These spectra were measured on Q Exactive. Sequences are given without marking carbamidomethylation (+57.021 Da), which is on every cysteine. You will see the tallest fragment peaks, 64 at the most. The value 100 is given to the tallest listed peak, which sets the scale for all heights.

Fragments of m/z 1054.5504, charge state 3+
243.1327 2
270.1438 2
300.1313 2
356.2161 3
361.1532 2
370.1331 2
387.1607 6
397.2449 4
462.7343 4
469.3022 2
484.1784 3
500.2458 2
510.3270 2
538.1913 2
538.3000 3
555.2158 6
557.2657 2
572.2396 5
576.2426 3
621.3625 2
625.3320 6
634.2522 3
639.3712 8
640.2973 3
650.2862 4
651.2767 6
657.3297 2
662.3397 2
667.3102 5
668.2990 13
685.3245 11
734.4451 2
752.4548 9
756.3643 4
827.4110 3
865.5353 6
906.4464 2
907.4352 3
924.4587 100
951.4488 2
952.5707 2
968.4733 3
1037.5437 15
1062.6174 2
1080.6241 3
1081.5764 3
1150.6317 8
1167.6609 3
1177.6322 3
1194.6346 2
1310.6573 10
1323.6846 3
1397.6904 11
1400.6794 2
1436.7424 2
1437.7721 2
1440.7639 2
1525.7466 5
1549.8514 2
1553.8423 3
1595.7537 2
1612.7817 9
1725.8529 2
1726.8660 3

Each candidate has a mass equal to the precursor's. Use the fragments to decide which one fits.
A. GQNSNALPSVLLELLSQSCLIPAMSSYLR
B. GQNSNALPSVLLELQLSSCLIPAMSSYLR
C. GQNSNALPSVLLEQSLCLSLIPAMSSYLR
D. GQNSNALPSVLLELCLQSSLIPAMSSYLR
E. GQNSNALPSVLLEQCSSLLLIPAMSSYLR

Option A. Matched ions (b and y): 22 for A, 20 for B, 16 for C, 18 for D and 16 for E.

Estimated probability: 99%
Peak annotations: 243.1327 [internal-LE], 300.1313 [b3], 356.2161 [internal-LLE], 361.1532 [internal-SCL], 370.1331 [b4-NH3], 387.1607 [b4], 397.2449 [internal-LPSV], 462.7343 [y8^2], 469.3022 [internal-LLEL], 484.1784 [b5-NH3], 510.3270 [internal-PSVLL], 538.3000 [y4], 555.2158 [b6-NH3], 572.2396 [b6], 625.3320 [y5], 639.3712 [internal-PSVLLE], 657.3297 [a7], 667.3102 [b7-H2O], 668.2990 [b7-NH3], 685.3245 [b7], 756.3643 [y6], 827.4110 [y7], 906.4464 [y8-H2O], 907.4352 [y8-NH3], 924.4587 [y8], 951.4488 [b10-NH3], 968.4733 [b10], 1037.5437 [y9], 1081.5764 [b11], 1150.6317 [y10], 1177.6322 [b12-NH3], 1194.6346 [b12], 1310.6573 [y11], 1323.6846 [b13], 1397.6904 [y12], 1525.7466 [y13], 1549.8514 [b15], 1595.7537 [y14-NH3], 1612.7817 [y14], 1725.8529 [y15], 1726.8660 [y15 13C]